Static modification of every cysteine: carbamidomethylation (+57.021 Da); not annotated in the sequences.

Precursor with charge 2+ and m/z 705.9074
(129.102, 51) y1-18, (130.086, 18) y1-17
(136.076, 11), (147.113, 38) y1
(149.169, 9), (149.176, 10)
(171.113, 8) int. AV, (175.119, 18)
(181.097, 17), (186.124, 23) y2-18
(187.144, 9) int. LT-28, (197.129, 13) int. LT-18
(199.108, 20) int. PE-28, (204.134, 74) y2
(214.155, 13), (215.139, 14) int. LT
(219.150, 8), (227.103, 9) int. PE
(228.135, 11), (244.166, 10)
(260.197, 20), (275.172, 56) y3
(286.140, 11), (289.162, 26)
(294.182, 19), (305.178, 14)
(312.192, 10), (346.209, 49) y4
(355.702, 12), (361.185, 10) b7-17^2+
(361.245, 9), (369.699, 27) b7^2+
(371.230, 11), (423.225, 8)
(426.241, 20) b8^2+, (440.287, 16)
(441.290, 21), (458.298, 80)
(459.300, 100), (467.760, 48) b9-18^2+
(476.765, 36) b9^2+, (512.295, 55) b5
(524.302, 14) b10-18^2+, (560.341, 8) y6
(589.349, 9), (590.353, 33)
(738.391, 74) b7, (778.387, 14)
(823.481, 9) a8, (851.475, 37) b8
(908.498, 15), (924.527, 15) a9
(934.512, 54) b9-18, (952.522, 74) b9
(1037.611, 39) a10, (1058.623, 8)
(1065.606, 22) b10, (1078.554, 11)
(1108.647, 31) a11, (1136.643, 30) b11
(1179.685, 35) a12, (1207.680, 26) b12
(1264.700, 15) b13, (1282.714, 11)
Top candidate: RAVANPELTIAAGK (prob. 99%)
Modifications: none | Monoisotopic mass: 1409.7991 Da | Bond coverage: 8 of 13 | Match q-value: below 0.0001 | Protein match: Autotransporter beta-domain protein (HMPREF0397_1159, D5RD74) | Protein's organism: Fusobacterium nucleatum

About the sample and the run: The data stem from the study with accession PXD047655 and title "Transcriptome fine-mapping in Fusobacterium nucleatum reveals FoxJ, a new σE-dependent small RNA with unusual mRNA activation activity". Origin (species): Fusobacterium nucleatum subsp. nucleatum ATCC 23726. Experimental condition: strain: ATCC 23726; material: cells; genome: NZ_CP028109.1. The sample was digested using trypsin. These are HCD spectra acquired on Orbitrap Fusion.